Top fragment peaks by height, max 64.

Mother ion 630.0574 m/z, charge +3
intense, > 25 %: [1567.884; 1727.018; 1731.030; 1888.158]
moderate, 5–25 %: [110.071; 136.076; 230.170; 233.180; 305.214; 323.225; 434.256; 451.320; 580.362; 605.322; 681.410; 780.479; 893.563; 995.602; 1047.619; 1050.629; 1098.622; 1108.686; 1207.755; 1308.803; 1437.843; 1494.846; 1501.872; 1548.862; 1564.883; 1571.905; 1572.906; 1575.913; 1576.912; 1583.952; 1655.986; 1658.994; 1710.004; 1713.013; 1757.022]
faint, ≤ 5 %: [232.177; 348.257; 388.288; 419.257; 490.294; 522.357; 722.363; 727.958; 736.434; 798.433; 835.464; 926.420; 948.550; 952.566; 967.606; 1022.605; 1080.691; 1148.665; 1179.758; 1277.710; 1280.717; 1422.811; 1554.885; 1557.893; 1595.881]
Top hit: (tmtpro)-EK(tmtpro)ELVTEK(tmtpro) - 0.99
Calculated monoisotopic mass: 1887.1499 Da; Error: +0.3 ppm; Intensity explained: 32%; Backbone bonds with an ion: 7 of 7; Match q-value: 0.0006; Protein match: Early endosome antigen 1 (Eea1, A0A8I6AIN6); Organism: Rattus norvegicus; Neutral mass: 1887.150 Da
Fragment assignments: 451.320 is y1 | 580.362 is y2 | 681.410 is y3 | 780.479 is y4 | 893.563 is y5 | 1022.605 is y6 | 727.958 is y7²⁺ | 434.256 is b1 | 995.602 is b3 | 1108.686 is b4 | 1207.755 is b5 | 1308.803 is b6 | 1437.843 is b7 | 967.606 is a3 | 1080.691 is a4 | 1179.758 is a5 | 1888.158 is prec | 305.214 is intact tag

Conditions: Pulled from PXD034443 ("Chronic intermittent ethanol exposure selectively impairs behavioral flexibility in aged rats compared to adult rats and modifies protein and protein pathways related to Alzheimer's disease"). Sample organism: Rattus norvegicus. Sample conditions: material: hippocampus; time: aged (70 weeks old at start); tmt mix: ethanol gavage and water gavage rats; fraction: 2. Proteins were subjected to digestion with trypsin. These spectra were measured on Q Exactive HF.